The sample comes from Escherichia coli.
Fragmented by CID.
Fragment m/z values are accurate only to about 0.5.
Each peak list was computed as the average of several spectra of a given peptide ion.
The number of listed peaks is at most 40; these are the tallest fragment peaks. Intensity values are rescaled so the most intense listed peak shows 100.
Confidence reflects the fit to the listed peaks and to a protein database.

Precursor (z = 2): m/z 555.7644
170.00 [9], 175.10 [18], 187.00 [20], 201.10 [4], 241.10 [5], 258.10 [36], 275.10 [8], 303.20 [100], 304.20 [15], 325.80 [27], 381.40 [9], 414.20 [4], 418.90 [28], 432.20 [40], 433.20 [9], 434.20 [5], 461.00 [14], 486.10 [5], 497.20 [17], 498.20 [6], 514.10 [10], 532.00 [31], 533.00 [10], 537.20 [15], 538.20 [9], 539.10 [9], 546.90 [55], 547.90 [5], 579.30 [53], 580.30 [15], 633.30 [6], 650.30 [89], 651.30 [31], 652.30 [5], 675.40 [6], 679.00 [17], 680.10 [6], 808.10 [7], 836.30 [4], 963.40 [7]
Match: Q[Gln->pyro-Glu]YGEAFEKR (prob. 99%)
Elemental formula: C50H71N13O16
Species: Escherichia coli
Order not shown by the fragments: Q1-Y2, G3-E4
Fragment assignments: y2 at 303.20 | y5 at 650.30 | precursor-H2O^2 at 546.90 | y4 at 579.30 | y3 at 432.20 | b2-NH3 at 258.10 | y5+i at 651.30 | y7^2 at 418.90 | y5^2 at 325.80 | y1 at 175.10 | y4+i at 580.30 | b4 at 461.00 | b5-H2O at 514.10 | y3+i at 433.20 | b2 at 275.10 | y5-NH3 at 633.30 | y3-H2O at 414.20 | y7 at 836.30